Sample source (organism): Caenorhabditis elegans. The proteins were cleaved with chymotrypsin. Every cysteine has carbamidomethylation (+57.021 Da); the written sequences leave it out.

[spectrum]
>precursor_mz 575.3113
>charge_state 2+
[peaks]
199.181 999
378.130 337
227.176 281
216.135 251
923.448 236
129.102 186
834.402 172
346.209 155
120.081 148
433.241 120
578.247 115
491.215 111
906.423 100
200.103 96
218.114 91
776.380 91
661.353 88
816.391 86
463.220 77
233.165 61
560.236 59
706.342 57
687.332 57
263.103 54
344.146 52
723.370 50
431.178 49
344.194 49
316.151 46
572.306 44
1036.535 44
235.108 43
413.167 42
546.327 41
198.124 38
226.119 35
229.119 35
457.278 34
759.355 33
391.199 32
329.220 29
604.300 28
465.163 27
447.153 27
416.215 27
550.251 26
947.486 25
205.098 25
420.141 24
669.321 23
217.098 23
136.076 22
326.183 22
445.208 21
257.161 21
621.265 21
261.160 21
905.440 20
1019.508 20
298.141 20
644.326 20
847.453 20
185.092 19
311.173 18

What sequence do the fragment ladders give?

A precursor at m/z 575.3113 with charge 2+ means a neutral mass of 1148.608 Da.

y ladder, read from the C-terminal end, beginning with water plus a proton (19.018):
y2 218.114: +199.096 = maybe A + Q; order not shown
y3 346.209: +128.095 = K
y4 433.241: +87.032 = S
y5 546.327: +113.086 = L/I
y6 661.353: +115.026 = D
y7 776.380: +115.027 = D
y8 923.448: +147.068 = F
y9 1036.535: +113.087 = L/I
Step from the final y ion to the whole peptide (MH+): 113.08 = L/I

The b series goes from the N-terminus, and its starting value is a proton (1.007):
b2 227.176: +226.169 = a gap consistent with L/I + L/I
b(n) 604.300: +377.124 = a stretch of undetermined residues

The steps fix LLFDDLSK[199.096 Da], where a mass stands for residues that they leave open. L stands for leucine or isoleucine, which have the same mass.

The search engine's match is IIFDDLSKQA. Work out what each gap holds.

Gap 199.096 -> QA (199.096)
The whole peptide comes to 1148.608 Da, against 1148.608 measured.

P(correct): 0.99
Fragment matches:
| m/z | ion |
|---|---|
| 218.114 | y_2 |
| 346.209 | y_3 |
| 433.241 | y_4 |
| 546.327 | y_5 |
| 661.353 | y_6 |
| 776.380 | y_7 |
| 923.448 | y_8 |
| 1036.535 | y_9 |
| 227.176 | b_2 |
| 604.300 | b_5 |
| 200.103 | y_2-H2O |
| 416.215 | y_4-NH3 |
| 644.326 | y_6-NH3 |
| 759.355 | y_7-NH3 |
| 905.440 | y_8-H2O |
| 906.423 | y_8-NH3 |
| 1019.508 | y_9-NH3 |
| 199.181 | a_2 |
| 198.124 | int SK-H2O |
| 216.135 | int SK |
| 229.119 | int DL |
| 233.165 | int IF-CO |
| 235.108 | int FD-CO |
| 257.161 | int KQ |
| 261.160 | int IF |
| 263.103 | int FD |
| 298.141 | int DLS-H2O |
| 316.151 | int DLS |
| 326.183 | int SKQ-H2O |
| 329.220 | int LSK |
| 344.146 | int DDL |
| 344.194 | int SKQ |
| 378.130 | int FDD |
| 431.178 | int DDLS |
| 457.278 | int LSKQ |
| 491.215 | int IFDD |
| 120.081 | Imm-F |